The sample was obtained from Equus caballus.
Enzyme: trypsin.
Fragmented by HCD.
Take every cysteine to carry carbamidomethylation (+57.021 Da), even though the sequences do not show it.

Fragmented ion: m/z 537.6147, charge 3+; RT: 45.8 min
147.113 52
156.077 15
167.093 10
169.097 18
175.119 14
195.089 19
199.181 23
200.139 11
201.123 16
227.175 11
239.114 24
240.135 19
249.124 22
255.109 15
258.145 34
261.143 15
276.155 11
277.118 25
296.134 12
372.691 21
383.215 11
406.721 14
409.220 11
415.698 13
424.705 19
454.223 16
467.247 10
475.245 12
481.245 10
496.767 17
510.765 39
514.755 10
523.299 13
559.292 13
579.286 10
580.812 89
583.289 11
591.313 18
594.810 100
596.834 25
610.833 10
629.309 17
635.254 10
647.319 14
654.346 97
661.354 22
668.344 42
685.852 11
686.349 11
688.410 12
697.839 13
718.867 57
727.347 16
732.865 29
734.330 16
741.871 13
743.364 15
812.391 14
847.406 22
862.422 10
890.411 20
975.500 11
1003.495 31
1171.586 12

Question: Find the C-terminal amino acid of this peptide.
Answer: Lysine [K].

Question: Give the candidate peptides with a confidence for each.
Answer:
* DRTTNRYLPAFEK, probability 0.99

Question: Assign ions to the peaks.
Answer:
  594.810 b10++
  147.113 y1
  668.344 b11++
  510.765 b8++
  258.145 y2-H2O
  1003.495 b8-NH3
  732.865 b12++
  661.354 y11-H2O++
  372.691 b6++
  890.411 b7-NH3
  591.313 y5
  454.223 b7++
  727.347 b6-NH3
  255.109 b2-NH3
  559.292 b9++
  1171.586 b10-NH3
  276.155 y2

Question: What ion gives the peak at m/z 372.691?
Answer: Assignment for m/z 372.691: b6++, i.e. the first 6 residues (DRTTNR), charge 2+.

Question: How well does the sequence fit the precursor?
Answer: Taking 537.6144 as the calculated m/z, the error equals +0.6 ppm.

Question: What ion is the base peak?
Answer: m/z 594.810 is assigned as b10++, that is, the first 10 residues (DRTTNRYLPA), charge 2+.

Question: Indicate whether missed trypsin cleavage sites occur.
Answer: n = 2; after R2 and R6.